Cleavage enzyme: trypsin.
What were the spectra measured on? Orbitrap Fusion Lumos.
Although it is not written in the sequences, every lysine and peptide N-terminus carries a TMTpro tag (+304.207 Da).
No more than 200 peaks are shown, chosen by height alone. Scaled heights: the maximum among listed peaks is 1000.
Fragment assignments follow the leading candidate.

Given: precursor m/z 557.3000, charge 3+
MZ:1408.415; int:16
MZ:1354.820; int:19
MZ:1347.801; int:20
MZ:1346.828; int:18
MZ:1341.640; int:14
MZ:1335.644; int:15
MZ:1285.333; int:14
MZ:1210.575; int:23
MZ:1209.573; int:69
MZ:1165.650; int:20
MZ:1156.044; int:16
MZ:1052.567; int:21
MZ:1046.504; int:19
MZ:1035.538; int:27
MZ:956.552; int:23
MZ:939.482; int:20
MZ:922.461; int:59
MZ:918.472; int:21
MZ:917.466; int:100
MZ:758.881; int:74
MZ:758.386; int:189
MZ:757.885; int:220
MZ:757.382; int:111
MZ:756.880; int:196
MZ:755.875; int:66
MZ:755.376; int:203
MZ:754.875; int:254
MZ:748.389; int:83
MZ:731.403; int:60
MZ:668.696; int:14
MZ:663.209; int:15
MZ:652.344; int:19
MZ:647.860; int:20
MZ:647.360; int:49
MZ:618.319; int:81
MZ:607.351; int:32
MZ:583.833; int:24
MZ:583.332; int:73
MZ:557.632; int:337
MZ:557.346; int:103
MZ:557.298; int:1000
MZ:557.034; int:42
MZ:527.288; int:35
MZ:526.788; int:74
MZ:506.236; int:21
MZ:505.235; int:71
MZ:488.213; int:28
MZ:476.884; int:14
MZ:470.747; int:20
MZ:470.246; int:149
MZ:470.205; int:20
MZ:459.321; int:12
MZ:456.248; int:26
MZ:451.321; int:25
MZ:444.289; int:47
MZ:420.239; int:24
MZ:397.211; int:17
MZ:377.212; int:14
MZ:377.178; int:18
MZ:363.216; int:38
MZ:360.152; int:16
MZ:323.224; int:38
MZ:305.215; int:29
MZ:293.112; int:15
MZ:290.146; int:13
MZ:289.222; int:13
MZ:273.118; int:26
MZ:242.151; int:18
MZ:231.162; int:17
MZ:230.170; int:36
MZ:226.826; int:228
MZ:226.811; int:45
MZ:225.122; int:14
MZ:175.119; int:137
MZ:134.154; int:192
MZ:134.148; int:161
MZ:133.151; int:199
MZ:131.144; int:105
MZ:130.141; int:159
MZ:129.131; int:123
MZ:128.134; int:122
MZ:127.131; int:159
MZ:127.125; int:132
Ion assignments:
* 175.119 = y(1)
* 290.146 = y(2)
* 377.178 = y(3)
* 505.235 = y(4)
* 618.319 = y(5)
* 731.403 = y(6)
* 917.466 = y(8)
* 1046.504 = y(9)
* 1209.573 = y(10)
* 231.162 = b(1)^2+
* 377.212 = b(3)^2+
* 939.482 = b(5)
* 470.246 = b(5)^2+
* 1052.567 = b(6)
* 526.788 = b(6)^2+
* 1165.650 = b(7)
* 583.332 = b(7)^2+
* 647.360 = b(8)^2+
* 748.389 = b(10)^2+
* 273.118 = y(2)-17
* 360.152 = y(3)-17
* 488.213 = y(4)-17
* 607.351 = b(2)-17
* 397.211 = b(4)-17^2+
* 922.461 = b(5)-17
* 1035.538 = b(6)-17
* 557.298 = prec^3+
* 242.151 = int. IQ
* 293.112 = int. YE
* 305.215 = tag ion
* 127.125 = reporter ion
* 127.131 = reporter ion
* 128.134 = reporter ion
* 129.131 = reporter ion
* 130.141 = reporter ion
* 131.144 = reporter ion
* 133.151 = reporter ion
* 134.148 = reporter ion
* 134.154 = reporter ion
* 470.747 = b(5)^2+ M+1
* 506.236 = y(4) M+1
* 527.288 = b(6)^2+ M+1
* 557.632 = prec^3+ M+1
* 583.833 = b(7)^2+ M+1
* 647.860 = b(8)^2+ M+1
* 918.472 = y(8) M+1
* 1210.575 = y(10) M+1
First choice: RYEGEIIQSDR
Conf.: 70%
Could also be: RYEGEILQSDR, probability 30%
Measured neutral mass: 1668.878 Da